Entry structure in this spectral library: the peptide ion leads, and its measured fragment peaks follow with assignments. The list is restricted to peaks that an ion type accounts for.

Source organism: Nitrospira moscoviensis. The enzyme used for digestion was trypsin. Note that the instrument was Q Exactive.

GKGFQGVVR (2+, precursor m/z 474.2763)
72.082, int 12 <immonium V>
84.045, int 3 <immonium Q-NH3>
84.082, int 56 <immonium K-NH3>
101.072, int 8 <immonium Q>
112.088, int 7 <immonium R-NH3>
120.081, int 10 <immonium F>
157.109, int 4 <y1-H2O>
158.093, int 10 <y1-NH3>
168.114, int 6 <b2-H2O>
169.098, int 21 <b2-NH3>
175.119, int 47 <y1>
186.124, int 53 <b2>
225.135, int 11 <b3-H2O>
243.146, int 8 <b3>
257.161, int 9 <y2-NH3>
274.188, int 7 <y2>
333.158, int 4 <int(GFQ)>
373.256, int 3 <y3>
413.251, int 3 <y4-NH3>
430.279, int 33 <y4>
445.765, int 7 <y8(2+)>
461.250, int 3 <int(KGFQ)>
541.311, int 9 <y5-NH3>
558.337, int 31 <y5>
705.406, int 20 <y6>
745.401, int 4 <y7-NH3>
762.428, int 100 <y7>
Confidence in the match: very high, 99%

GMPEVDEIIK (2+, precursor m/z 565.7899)
84.081, int 20 <immonium K-NH3>
86.097, int 84 <immonium L/I>
129.102, int 33 <y1-H2O>
130.086, int 30 <y1-NH3>
147.112, int 63 <y1>
161.073, int 76 <a2>
189.068, int 19 <b2>
199.107, int 63 <int(PE-CO)>
227.102, int 73 <int(PE)>
245.075, int 11 <int(DE)>
260.195, int 20 <y2>
326.134, int 9 <int(EVD-H2O)>
326.170, int 26 <int(PEV)>
344.142, int 16 <int(EVD)>
358.160, int 13 <int(DEI)>
373.277, int 11 <y3>
441.196, int 23 <int(PEVD)>
457.223, int 10 <int(VDEI)>
471.240, int 8 <int(DEII)>
471.758, int 100 <y8(2+)>
473.184, int 10 <int(EVDE)>
502.320, int 13 <y4>
570.233, int 38 <int(PEVDE)>
683.317, int 17 <int(PEVDEI)>
716.414, int 49 <y6>
845.455, int 37 <y7>
Confidence in the match: very high, 99%